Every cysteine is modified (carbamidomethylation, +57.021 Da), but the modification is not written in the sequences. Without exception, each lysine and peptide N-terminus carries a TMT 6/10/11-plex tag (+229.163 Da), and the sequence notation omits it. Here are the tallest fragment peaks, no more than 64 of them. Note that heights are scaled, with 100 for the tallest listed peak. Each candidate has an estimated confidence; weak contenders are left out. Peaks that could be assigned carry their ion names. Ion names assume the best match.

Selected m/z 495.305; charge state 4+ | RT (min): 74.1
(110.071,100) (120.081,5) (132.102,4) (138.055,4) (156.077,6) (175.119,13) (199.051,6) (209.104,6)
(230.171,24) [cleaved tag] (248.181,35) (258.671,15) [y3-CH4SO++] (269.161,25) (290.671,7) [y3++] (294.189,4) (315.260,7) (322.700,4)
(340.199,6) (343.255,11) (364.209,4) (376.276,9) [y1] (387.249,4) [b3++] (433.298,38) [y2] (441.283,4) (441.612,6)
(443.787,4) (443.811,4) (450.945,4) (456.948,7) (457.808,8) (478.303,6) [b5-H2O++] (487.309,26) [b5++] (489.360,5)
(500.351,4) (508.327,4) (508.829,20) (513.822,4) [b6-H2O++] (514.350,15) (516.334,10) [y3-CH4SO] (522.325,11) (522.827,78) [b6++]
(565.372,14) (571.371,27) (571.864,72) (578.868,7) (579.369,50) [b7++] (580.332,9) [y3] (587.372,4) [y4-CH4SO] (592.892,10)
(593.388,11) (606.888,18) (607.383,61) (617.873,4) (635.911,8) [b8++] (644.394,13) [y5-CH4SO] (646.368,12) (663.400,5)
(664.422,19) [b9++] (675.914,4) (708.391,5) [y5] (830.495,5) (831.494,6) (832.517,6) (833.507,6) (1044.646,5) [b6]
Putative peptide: KGELSAILGAM(ox)GK
How sure: 99%
Runners-up: none found
Modified residues: oxidation on M11
Chemical formula: C79[13C]12H159N18[15N]3O24S
Share of listed intensity explained: 36%
Bonds covered: 9 of 12
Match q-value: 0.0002
Observed mass: 1977.191 Da
Order not shown by the fragments: K1-E3, L4-S5

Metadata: Material from Synechococcus elongatus PCC 7942 = FACHB-805 was analysed. The sample: strain: PCC 7942; time: dusk; extract: insoluble pellet fraction. Proteins were subjected to digestion with trypsin. Mass spectrometer: Orbitrap Fusion Lumos. Fragmentation method: HCD.